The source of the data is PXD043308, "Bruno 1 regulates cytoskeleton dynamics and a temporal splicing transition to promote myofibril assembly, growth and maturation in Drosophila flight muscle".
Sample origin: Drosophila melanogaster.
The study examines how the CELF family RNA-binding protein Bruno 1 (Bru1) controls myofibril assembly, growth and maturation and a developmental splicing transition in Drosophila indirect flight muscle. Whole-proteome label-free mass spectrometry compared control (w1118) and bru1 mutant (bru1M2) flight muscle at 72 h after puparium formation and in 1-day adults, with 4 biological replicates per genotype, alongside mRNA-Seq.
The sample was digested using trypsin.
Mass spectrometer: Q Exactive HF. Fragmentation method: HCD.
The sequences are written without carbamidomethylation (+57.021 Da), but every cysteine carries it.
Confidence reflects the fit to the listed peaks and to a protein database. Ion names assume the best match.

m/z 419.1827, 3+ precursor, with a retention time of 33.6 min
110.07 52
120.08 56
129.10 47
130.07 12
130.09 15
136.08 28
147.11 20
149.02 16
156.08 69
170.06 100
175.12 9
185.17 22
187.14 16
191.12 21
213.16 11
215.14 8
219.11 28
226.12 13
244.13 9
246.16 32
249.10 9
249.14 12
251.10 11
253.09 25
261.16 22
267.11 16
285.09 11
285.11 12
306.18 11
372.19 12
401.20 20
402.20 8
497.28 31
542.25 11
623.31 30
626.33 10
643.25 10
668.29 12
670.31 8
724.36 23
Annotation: 156.08: y1 +H, 285.11: y2 +E, 542.25: y5 +GSI, 670.31: y7 +GA, 643.25: b6, 267.11: y2-H2O, 191.12: a2, 110.07: immonium H, 120.08: immonium F
Best hit: AFDHDGAGSIEH
How sure: fairly confident
Precursor mass error: -0.2 ppm
Protein: RH03361p (TpnC4, Q8SZM6)
Location: 20-31
Order not shown by the fragments: A1-D5, G8-I10